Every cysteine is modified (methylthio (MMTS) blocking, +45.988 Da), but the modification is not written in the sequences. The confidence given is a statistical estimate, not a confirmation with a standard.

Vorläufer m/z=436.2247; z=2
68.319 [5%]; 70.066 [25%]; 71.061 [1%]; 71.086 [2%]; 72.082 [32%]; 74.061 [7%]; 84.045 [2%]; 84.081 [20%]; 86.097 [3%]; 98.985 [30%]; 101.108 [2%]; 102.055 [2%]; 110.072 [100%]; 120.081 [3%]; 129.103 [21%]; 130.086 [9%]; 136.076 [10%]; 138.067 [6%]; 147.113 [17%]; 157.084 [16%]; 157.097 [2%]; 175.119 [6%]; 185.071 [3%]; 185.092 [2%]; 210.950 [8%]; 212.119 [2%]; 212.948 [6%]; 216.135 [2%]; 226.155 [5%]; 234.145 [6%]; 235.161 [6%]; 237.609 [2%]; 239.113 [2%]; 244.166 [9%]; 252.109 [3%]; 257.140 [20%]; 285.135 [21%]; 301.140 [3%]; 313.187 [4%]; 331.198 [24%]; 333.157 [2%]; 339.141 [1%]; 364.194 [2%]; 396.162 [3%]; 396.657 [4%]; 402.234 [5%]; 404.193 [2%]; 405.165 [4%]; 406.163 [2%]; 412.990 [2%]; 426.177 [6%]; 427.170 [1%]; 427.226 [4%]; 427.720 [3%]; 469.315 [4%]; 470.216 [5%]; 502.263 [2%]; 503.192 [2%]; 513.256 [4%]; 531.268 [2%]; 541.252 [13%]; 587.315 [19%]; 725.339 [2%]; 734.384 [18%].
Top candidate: HFGQAPSK (99%)
Modified residues: none; Intensity explained: 62%; Bonds covered: 6 of 7; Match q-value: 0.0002; Protein match: Regulation of nuclear pre-mRNA domain-containing protein 2 (RPRD2, Q5VT52); Species: Homo sapiens
Peaks accounted for: y1 = 147.113, y2 = 234.145, y3 = 331.198, y4 = 402.234, y6 = 587.315, y7 = 734.384, b2 = 285.135, b4 = 470.216, b5 = 541.252, b7 = 725.339, y1-H2O = 129.103, y1-NH3 = 130.086, y2-H2O = 216.135, y3-H2O = 313.187, a2 = 257.140, a5 = 513.256, internal PS-CO = 157.097, internal PS = 185.092, internal FGQ = 333.157, internal FGQA = 404.193, Imm-P = 70.066, Imm-Q-NH3 = 84.045, Imm-K-NH3 = 84.081, Imm-K = 101.108, Imm-H = 110.072, Imm-F = 120.081

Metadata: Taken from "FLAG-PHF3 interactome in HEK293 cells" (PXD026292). Origin (species): Homo sapiens. The study identifies PHF3 as a reader of the phosphorylated RNA polymerase II C-terminal domain and a regulator of transcription and mRNA stability. This dataset maps the PHF3 interactome: FLAG-tagged PHF3 was transiently expressed in HEK293T cells and immunoprecipitated with anti-FLAG beads, with empty-vector immunoprecipitations as controls, across several independent experiments. The sample: strain: HEK293T; material: cells (anti-FLAG immunoprecipitate); time: 48 h after transfection. Protein cleavage by trypsin. Mass spectrometer: Q Exactive. Fragmentation method: HCD.